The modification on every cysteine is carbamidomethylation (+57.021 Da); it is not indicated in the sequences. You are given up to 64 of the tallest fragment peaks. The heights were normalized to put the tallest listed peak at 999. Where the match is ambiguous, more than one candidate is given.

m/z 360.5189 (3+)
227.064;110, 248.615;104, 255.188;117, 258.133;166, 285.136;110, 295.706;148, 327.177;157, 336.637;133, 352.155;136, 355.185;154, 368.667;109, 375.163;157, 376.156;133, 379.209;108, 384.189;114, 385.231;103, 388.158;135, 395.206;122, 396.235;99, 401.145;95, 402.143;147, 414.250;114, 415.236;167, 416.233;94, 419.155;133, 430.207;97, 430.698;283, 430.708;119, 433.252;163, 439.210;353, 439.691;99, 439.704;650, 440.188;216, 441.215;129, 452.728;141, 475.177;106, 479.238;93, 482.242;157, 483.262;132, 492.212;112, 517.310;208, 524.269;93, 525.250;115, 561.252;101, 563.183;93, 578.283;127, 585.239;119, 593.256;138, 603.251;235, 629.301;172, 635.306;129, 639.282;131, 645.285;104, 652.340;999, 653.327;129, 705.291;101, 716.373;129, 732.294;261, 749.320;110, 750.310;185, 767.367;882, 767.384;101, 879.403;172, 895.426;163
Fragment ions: {"y6(2+)": 384.189, "y3-H2O": 414.250, "y3-NH3": 415.236, "y7-H2O(2+)": 439.210, "y7-NH3(2+)": 439.704, "y4-NH3": 578.283, "y5-NH3": 635.306, "y5": 652.340, "y6": 767.367, "y7": 895.426}
ID: ALQDGYREK (fairly high)
Mods: none | Formula: C46H74N14O16 | Calculated mass: 1078.5407 Da | Matched intensity: 34% | Backbone bonds with an ion: 3 of 8 | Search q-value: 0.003

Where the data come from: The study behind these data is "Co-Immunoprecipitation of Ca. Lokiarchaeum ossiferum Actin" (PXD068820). Taxon: Candidatus Lokiarchaeum ossiferum. Sample conditions: material: formaldehyde-crosslinked cell lysate; treatment: anti-Lokiactin antibody pull-down; extract: immunoprecipitation, on-bead digest. Proteolytic enzyme: trypsin. Spectra from timsTOF HT.